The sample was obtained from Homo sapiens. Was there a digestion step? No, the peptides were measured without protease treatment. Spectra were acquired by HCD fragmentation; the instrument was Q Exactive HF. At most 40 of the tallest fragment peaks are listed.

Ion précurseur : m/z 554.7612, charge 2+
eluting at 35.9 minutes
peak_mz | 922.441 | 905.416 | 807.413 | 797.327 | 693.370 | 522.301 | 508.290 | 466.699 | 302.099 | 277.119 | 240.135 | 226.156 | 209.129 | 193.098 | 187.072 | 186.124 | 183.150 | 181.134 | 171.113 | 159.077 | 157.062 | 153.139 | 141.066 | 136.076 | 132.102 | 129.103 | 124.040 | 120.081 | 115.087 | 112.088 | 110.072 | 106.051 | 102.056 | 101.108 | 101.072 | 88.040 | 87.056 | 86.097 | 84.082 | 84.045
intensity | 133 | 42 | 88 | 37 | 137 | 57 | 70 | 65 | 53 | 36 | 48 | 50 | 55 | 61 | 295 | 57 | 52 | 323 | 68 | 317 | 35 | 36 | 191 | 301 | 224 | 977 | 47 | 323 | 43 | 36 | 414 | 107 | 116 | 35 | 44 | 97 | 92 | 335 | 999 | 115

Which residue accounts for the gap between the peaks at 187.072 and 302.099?
Taking the difference yields 115.027, in agreement with aspartate (D), residue mass 115.027.

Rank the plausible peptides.
GEDNGQRGYL
Certainty: 90%

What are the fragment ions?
{"84.05": "imm(E-H2O)", "86.10": "imm(L/I)", "87.06": "imm(N)", "88.04": "imm(D)", "101.07": "imm(Q)", "102.06": "imm(E)", "112.09": "imm(R-NH3)", "132.10": "y1", "136.08": "imm(Y)", "159.08": "a2", "187.07": "b2", "302.10": "b3", "508.29": "y4", "693.37": "y6", "797.33": "b8-NH3", "807.41": "y7", "905.42": "y8-NH3", "922.44": "y8"}